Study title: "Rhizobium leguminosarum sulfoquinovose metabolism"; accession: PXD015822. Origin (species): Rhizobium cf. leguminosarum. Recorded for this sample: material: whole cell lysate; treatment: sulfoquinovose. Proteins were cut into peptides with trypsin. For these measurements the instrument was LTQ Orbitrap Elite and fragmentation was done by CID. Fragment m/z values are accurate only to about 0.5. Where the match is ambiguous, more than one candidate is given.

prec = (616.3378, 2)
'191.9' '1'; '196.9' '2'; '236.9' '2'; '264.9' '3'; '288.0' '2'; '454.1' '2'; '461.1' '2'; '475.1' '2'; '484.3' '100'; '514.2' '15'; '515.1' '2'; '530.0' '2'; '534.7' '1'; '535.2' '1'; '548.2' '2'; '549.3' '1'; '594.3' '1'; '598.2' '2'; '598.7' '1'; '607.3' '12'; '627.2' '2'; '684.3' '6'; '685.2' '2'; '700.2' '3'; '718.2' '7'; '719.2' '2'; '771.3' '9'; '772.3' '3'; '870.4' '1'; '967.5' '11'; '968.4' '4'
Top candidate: YTPVSGIPELR (confidence 99%)
Mods: none
Theoretical neutral mass: 1230.6608 Da
Error: +0.2 ppm
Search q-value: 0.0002
Neutral mass: 1230.661 Da
Peak annotations: 264.9 b2, 461.1 b4, 484.3 y9²⁺, 514.2 y4, 515.1 y4 M+1, 548.2 b5, 549.3 b5 M+1, 607.3 parent-H2O²⁺, 684.3 y6, 685.2 y6 M+1, 700.2 b7-H2O, 718.2 b7, 719.2 b7 M+1, 771.3 y7, 772.3 y7 M+1, 967.5 y9, 968.4 y9 M+1